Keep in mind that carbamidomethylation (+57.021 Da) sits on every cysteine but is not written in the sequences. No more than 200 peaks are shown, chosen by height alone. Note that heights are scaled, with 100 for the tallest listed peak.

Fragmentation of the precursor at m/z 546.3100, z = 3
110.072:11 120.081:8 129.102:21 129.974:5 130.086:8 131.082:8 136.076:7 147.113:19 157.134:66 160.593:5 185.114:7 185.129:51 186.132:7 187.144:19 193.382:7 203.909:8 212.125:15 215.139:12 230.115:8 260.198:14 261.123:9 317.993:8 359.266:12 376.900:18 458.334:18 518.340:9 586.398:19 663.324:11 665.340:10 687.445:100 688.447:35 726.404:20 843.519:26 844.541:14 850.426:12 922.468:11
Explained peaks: 147.113: y1 +K, 260.198: y2 +L, 359.266: y3 +V, 458.334: y4 +V, 586.398: y5 +Q, 687.445: y6 +T, 726.404: y14 2+, 185.129: b2 +IA, 665.340: b7, 850.426: b9 +QG, 129.102: y1-H2O, 130.086: y1-NH3, 157.134: a2, 230.115: TQ internal, 110.072: immonium H, 186.132: b2 isotope, 688.447: y6 isotope
Interpretation: IATGHGQQGVTQVVLK picked at isotope +1
Assignment confidence: 0.90
Formula: C71H122N22O22
Protein: Host cell factor 1 (HCFC1, P51610)
Location: 821-836

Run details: Sampled organism(s): Homo sapiens. Digestion was done with trypsin. For these spectra the fragmentation method was HCD.